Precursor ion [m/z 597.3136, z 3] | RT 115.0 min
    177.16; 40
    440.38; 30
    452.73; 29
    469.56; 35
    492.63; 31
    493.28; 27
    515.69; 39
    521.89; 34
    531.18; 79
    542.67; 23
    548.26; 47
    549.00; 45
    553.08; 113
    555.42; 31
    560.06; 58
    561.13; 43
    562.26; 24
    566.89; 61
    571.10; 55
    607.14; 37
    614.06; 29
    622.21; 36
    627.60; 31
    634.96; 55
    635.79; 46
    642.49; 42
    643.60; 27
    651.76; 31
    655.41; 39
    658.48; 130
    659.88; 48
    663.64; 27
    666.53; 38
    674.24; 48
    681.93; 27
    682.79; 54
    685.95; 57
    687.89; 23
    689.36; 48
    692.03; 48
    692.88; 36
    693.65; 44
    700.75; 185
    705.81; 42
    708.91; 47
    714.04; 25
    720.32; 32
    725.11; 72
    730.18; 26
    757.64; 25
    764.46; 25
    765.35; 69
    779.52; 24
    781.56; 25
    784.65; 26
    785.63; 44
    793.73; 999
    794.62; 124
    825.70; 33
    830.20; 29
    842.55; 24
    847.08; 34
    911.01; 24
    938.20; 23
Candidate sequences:
1) GFGEDEIREVGELIVK [99%]
Theoretical neutral mass: 1788.9258 Da | Backbone bonds with an ion: 3 of 15 | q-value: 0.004 | Protein: Serine hydroxymethyltransferase (glyA1, D4GXG2) | Protein positions: 371-386 | Order not fixed by the main ion series: G1-F2, G3-E4, D5-V10, G11-K16
What each peak is:
ion	m/z
y6	658.48
y12^2+	700.75
y14^2+	793.73

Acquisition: The sample comes from Haloferax volcanii. Experimental condition: material: cytoplasmic extract, nickel affinity eluate; extract: His6-tag co-affinity isolation, tryptic digest. Cleavage enzyme: trypsin. Measured on LTQ Orbitrap Velos (CID). Fragments were measured at unit resolution, so match them within 0.5 m/z.